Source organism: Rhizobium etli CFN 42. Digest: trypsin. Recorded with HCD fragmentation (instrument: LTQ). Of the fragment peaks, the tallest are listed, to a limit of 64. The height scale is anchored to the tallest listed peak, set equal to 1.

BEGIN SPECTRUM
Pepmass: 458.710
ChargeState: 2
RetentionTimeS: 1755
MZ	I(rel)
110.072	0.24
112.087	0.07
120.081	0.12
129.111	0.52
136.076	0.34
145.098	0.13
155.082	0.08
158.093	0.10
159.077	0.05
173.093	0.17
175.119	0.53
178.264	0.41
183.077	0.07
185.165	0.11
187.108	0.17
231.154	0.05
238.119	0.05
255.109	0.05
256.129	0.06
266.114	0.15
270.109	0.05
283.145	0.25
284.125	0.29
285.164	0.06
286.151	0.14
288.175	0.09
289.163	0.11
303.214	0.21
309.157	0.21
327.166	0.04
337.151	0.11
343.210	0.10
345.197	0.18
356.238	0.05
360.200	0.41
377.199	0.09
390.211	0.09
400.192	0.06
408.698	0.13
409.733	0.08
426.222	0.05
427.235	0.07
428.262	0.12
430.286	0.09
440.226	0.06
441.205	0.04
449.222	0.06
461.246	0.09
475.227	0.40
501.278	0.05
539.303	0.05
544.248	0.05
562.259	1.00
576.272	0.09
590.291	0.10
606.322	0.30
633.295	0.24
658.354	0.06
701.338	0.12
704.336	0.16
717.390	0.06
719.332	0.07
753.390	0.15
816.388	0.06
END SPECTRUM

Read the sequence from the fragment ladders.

Precursor neutral mass is 915.405 Da (m/z 458.710, charge state 2+).

y series, C-terminal end first, starting from the mass of water plus a proton (19.018):
y1 175.119: +156.101 = R
y2 289.163: +114.044 = N
y3 360.200: +71.037 = A
y4 475.227: +115.027 = D
y5 562.259: +87.032 = S
y6 633.295: +71.036 = A
Intact peptide (MH+) less the final y ion: 283.12 = a gap (could be P + W, in either order)

For the b series, read from the N-terminus and start from a proton (1.007):
b ion 183.077: +182.070 = an unassigned stretch
b ion 284.125: +101.048 = T

Together the steps give (182.070 Da)TASDANR, with each open stretch written as its mass.

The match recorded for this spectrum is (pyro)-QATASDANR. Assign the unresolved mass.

(pyro)-QA weighs 182.069, for the gap of 182.070.
The whole peptide comes to 915.405 Da, against 915.405 measured.

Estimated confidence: near certain, 99%
Peak identities:
m/z 112.087: R-NH3 immonium
m/z 155.082: a2
m/z 158.093: y1-NH3
m/z 175.119: y1
m/z 183.077: b2
m/z 238.119: y4²⁺
m/z 256.129: a3
m/z 266.114: b3-H2O
m/z 284.125: b3
m/z 289.163: y2
m/z 337.151: b4-H2O
m/z 360.200: y3
m/z 475.227: y4
m/z 544.248: y5-H2O
m/z 562.259: y5
m/z 633.295: y6